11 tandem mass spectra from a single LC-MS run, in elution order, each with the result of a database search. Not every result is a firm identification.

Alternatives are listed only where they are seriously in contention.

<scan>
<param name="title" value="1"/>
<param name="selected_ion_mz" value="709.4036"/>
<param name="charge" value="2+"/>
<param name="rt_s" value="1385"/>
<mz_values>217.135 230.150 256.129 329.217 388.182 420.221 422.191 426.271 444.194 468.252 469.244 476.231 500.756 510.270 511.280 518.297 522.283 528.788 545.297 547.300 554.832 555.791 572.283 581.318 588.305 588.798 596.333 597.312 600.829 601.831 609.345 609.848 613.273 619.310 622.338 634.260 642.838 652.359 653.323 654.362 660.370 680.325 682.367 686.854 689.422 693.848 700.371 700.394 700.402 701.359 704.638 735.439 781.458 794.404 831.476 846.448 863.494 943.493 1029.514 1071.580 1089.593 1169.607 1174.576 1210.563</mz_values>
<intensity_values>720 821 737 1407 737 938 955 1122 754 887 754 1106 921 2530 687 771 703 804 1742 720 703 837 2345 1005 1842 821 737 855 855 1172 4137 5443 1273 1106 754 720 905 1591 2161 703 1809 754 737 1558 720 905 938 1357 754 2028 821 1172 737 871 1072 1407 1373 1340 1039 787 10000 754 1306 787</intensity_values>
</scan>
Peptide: unknown

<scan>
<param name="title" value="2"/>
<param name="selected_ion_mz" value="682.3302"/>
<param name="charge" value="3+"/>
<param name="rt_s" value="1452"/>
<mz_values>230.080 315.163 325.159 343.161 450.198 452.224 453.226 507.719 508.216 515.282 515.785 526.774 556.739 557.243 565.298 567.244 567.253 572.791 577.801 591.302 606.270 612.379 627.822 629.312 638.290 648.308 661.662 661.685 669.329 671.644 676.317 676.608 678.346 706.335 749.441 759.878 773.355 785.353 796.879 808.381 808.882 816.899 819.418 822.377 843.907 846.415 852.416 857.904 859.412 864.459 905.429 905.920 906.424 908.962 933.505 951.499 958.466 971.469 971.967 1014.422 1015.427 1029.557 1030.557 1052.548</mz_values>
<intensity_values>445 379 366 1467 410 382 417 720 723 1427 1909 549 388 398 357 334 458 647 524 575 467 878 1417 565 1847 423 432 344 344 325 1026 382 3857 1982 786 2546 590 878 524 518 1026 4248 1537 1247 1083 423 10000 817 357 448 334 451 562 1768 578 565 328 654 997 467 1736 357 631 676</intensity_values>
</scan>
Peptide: none found
Some peaks fit a peptide that may have been co-isolated: ASGHVDAFNDPLIDNKDSK [z=3] - b5 452.224, b6 567.253, b7 638.290, y6 706.335, b8 785.353, y7 819.418, b10 1014.422, y9 1029.557

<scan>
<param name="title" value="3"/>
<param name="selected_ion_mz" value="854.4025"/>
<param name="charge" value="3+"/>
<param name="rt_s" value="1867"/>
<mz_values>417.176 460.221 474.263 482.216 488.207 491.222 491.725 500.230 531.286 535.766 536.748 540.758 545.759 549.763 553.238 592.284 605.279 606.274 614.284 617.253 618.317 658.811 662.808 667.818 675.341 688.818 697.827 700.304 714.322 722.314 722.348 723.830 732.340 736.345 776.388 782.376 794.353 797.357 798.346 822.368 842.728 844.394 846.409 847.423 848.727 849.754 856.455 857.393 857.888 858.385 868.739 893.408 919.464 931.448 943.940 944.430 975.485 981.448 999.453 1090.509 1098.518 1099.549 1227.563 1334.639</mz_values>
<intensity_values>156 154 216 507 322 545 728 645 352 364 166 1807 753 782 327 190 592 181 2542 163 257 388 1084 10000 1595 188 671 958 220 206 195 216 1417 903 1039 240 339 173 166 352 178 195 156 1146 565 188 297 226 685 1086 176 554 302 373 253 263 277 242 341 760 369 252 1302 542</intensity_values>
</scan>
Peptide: unassigned

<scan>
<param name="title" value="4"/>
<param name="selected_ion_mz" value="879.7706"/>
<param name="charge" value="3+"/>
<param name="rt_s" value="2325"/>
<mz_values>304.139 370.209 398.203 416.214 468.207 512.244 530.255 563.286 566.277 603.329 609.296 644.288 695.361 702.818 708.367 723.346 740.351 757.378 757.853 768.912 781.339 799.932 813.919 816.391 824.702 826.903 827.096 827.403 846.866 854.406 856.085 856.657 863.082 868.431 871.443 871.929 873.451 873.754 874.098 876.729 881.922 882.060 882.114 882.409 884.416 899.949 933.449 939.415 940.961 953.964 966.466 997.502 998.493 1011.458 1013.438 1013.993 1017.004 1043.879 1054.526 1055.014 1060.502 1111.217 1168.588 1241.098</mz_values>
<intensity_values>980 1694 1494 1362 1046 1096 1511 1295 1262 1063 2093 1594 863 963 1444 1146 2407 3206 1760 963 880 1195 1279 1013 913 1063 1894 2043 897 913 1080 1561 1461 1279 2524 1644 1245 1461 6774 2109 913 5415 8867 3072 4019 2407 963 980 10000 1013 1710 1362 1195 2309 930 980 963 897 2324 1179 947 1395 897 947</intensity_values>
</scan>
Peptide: unknown

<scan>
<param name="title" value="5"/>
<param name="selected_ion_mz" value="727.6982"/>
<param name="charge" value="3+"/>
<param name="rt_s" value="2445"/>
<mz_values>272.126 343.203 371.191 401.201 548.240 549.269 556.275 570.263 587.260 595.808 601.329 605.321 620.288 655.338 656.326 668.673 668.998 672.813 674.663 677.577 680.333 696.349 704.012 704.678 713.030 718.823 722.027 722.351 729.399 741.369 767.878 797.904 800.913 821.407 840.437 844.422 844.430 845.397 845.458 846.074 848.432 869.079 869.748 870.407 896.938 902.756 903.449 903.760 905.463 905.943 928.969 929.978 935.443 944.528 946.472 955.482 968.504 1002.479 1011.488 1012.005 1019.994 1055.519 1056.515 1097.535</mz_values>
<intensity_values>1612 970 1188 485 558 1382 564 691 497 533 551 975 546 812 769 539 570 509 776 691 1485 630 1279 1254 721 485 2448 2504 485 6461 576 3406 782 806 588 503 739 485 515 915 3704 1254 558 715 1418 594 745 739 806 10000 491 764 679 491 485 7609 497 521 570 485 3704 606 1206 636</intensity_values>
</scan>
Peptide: not identified

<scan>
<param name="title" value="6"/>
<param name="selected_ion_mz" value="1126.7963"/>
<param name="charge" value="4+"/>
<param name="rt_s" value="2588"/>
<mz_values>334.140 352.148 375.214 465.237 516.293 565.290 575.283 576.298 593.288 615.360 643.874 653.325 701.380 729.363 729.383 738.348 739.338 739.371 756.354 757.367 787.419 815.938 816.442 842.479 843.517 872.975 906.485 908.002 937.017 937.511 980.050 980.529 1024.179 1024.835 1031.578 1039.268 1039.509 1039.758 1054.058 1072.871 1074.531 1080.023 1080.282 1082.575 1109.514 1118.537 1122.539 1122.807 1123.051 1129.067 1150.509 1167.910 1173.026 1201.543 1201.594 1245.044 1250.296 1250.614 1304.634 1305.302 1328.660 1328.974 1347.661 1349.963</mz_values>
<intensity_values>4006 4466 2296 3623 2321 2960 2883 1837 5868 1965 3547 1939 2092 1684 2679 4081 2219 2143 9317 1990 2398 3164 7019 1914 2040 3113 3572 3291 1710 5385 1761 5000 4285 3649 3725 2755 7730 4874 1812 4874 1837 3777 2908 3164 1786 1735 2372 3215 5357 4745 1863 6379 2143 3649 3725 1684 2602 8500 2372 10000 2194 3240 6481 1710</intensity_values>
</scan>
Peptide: none found

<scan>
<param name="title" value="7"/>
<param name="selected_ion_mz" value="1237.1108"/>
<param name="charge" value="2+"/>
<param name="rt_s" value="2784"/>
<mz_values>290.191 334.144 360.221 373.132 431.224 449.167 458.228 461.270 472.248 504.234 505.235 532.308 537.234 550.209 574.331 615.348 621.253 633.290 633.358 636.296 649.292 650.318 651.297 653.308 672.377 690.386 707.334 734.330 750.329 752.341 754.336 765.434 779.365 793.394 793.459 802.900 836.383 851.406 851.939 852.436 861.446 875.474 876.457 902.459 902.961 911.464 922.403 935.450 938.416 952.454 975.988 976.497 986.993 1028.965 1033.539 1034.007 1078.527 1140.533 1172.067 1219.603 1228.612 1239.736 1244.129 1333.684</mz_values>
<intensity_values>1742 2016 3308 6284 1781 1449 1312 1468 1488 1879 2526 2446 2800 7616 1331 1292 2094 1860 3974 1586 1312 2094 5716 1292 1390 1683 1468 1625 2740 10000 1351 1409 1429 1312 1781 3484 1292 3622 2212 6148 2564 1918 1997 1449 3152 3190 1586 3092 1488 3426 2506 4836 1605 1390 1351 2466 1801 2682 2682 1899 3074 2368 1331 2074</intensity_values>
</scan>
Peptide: unidentified
Some peaks fit a peptide that may have been co-isolated: FVITATGGQTDQISTTVTFDADAI [z=2] - y5 504.234, b6 633.358, y6 651.297, b7 690.386, y7 752.341, b12 1219.603

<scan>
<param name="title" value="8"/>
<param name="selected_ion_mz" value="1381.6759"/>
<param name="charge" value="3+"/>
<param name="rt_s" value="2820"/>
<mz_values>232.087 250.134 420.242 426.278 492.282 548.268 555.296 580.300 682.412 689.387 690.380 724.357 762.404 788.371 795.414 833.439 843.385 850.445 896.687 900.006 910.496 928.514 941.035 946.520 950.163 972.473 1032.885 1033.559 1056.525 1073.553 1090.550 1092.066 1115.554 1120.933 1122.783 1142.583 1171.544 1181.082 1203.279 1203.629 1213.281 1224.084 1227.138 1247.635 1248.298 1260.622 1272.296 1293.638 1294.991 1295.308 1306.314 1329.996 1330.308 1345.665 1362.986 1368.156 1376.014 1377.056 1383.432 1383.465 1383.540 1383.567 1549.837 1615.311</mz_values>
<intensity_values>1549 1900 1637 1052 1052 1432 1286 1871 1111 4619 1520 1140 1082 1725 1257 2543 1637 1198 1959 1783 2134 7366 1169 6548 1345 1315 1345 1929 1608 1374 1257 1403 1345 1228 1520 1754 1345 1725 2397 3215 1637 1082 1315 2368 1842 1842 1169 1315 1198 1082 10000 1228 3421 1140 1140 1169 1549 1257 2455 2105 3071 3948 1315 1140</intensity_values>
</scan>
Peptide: none found

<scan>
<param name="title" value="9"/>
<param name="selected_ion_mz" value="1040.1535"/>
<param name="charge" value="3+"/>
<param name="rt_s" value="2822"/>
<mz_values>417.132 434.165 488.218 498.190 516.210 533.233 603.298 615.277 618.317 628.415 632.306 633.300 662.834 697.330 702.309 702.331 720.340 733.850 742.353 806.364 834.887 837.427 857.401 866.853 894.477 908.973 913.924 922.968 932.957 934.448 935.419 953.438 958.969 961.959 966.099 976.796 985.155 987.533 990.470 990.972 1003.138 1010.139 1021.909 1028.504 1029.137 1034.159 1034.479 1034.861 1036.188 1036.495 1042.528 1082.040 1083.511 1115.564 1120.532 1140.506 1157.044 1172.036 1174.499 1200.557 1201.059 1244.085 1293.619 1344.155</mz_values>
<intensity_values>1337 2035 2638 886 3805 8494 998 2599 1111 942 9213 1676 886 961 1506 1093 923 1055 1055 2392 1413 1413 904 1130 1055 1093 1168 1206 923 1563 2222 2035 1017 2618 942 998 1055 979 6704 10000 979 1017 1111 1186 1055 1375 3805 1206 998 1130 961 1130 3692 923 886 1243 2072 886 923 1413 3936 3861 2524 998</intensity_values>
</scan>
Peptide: no confident match

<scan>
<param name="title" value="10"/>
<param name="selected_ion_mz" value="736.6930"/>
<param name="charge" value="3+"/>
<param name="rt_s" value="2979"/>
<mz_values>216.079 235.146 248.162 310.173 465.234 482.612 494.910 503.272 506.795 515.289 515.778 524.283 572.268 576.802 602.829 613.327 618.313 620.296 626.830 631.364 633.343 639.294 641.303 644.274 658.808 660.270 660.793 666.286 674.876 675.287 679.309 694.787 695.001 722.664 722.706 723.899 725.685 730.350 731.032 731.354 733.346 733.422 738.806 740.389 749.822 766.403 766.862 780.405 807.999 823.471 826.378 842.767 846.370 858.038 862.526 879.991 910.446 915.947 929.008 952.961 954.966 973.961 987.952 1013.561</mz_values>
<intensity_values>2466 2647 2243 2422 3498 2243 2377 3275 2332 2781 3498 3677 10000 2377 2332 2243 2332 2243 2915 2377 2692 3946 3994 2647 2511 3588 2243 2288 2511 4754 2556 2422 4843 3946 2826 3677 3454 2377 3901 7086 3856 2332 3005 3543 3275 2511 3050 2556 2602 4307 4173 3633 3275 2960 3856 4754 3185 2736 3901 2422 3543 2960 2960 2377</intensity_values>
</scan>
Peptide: no reliable match

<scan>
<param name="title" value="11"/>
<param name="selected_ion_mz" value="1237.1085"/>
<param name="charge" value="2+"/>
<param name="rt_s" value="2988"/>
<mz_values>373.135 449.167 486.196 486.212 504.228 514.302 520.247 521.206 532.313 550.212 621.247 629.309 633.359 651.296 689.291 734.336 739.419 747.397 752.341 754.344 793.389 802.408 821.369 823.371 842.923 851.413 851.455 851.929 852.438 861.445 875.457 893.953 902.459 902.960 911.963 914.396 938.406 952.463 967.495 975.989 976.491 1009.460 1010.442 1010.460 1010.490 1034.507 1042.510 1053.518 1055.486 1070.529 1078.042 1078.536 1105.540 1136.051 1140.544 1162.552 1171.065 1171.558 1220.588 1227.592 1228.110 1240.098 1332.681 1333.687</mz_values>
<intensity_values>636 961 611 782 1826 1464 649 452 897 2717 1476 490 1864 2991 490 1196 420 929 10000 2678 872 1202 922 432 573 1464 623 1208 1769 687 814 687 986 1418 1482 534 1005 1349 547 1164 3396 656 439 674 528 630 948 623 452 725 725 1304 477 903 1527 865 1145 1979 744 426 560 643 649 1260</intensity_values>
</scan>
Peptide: none found
Some peaks fit a peptide that may have been co-isolated: FVITATGGQTDQISTTVTFDADAI [z=2] - y5 504.228, b5 532.313, b6 633.359, y6 651.296, y7 752.341, y8 851.413, b9 875.457, y9 952.463, y11 1140.544, b13 1332.681

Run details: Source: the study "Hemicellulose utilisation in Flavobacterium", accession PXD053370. Organism of origin: Flavobacterium sp. F52. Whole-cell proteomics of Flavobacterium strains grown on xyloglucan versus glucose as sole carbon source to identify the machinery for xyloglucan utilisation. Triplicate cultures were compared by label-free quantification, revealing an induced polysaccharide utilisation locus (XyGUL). Sample details: strain: DSM2064 (UW101); material: whole cells; medium: minimal A medium with glucose. Proteolytic enzyme: trypsin. The measurements were made on Orbitrap Fusion.